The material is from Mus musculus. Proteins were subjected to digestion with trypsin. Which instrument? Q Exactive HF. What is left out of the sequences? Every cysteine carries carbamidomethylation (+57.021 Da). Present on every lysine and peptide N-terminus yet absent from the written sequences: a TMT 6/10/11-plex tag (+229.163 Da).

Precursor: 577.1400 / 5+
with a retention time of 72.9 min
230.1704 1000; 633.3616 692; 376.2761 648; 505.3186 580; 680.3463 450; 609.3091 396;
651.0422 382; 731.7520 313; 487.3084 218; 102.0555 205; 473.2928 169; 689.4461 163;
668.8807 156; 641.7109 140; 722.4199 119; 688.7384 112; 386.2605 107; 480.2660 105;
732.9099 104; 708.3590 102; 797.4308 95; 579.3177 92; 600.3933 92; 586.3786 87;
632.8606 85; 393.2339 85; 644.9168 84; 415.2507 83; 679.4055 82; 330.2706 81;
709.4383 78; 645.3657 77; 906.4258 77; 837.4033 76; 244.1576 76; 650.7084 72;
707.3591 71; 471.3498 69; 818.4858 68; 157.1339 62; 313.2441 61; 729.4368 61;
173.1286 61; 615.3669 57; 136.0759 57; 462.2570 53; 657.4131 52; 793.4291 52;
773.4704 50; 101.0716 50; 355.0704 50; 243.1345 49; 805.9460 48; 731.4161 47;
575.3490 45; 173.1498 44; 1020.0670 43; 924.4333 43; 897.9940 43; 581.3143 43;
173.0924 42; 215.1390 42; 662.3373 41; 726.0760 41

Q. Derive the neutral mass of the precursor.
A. With 1.00728 as the proton mass, (m/z − 1.00728) × 5 = 2880.664 Da.

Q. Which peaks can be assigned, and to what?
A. 376.2761 = y1; 505.3186 = y2; 689.4461 = y4; 818.4858 = y5; 644.9168 = y7++; 709.4383 = y8++; 473.2928 = y8+++; 773.4704 = y9++; 393.2339 = b1; 480.2660 = b2; 609.3091 = b3; 680.3463 = b4; 793.4291 = b5; 633.3616 = b7++; 668.8807 = b8++; 732.9099 = b9++; 797.4308 = b10++; 651.0422 = b11+++; 688.7384 = b12+++; 731.7520 = b13+++; 487.3084 = y2-H2O; 244.1576 = y2-H2O++; 462.2570 = b2-H2O; 662.3373 = b4-H2O; 581.3143 = a3; 215.1390 = internal-LE-CO; 243.1345 = internal-LE; 471.3498 = internal-LK; 586.3786 = internal-LKD; 600.3933 = internal-EKL; 615.3669 = internal-QEK; 657.4131 = internal-ALKD; 729.4368 = internal-EKLE; 101.0716 = Imm-Q; 102.0555 = Imm-E; 136.0759 = Imm-Y; 230.1704 = tag ion

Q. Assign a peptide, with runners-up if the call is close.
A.
#1 YSEALKDAQEKLELAEK (confidence 0.99)

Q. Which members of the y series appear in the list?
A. y1, y2, y4, y5, y7, y8 and y9.